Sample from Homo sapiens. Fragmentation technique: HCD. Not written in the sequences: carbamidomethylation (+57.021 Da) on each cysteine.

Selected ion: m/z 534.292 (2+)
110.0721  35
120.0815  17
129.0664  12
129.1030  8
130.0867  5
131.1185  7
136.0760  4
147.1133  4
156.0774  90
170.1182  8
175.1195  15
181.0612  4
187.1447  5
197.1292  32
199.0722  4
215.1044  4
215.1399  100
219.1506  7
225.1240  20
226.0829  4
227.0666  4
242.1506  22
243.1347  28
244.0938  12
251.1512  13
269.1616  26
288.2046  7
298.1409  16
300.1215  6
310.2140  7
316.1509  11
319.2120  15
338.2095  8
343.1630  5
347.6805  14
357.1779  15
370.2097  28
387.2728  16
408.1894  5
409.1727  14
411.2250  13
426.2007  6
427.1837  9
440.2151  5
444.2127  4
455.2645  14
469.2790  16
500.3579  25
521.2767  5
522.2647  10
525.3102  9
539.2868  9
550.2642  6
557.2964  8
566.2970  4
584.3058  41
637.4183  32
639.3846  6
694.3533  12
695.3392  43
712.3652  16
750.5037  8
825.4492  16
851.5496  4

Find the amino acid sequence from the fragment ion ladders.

For the precursor at m/z 534.292 in charge state 2+, the neutral mass is 1066.569 Da.

y-ion ladder, read starting at the C-terminus, from H2O plus a proton (19.018):
y1 156.0774: +137.0596 = H
y2 269.1616: +113.0842 = L/I
y3 370.2097: +101.0481 = T
y4 469.2790: +99.0693 = V
y5 584.3058: +115.0268 = D
y6 712.3652: +128.0594 = Q
y7 825.4492: +113.0840 = L/I
Delta (MH+ - last y): 242.13 = a mass that would fit E + L/I, or K + N

Sequence with mass gaps: <242.13>LQDVTLH. Mass does not tell L from I, so L stands for either.

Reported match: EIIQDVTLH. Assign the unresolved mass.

EI accounts for the 242.13 gap (calc. 242.127).
The whole peptide comes to 1066.566 Da, against 1066.569 measured.

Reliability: very strong
Peaks accounted for:
m/z 156.08: y1
m/z 269.16: y2
m/z 370.21: y3
m/z 469.28: y4
m/z 584.31: y5
m/z 712.37: y6
m/z 825.45: y7
m/z 243.13: b2
m/z 251.15: y2-H2O
m/z 566.30: y5-H2O
m/z 694.35: y6-H2O
m/z 695.34: y6-NH3
m/z 347.68: y6-H2O²⁺
m/z 225.12: b2-H2O
m/z 338.21: b3-H2O
m/z 215.14: a2
m/z 215.10: DV internal
m/z 242.15: IQ internal
m/z 244.09: QD internal
m/z 298.14: DVT-H2O internal
m/z 316.15: DVT internal
m/z 343.16: QDV internal
m/z 357.18: IQD internal
m/z 444.21: QDVT internal
m/z 110.07: imm H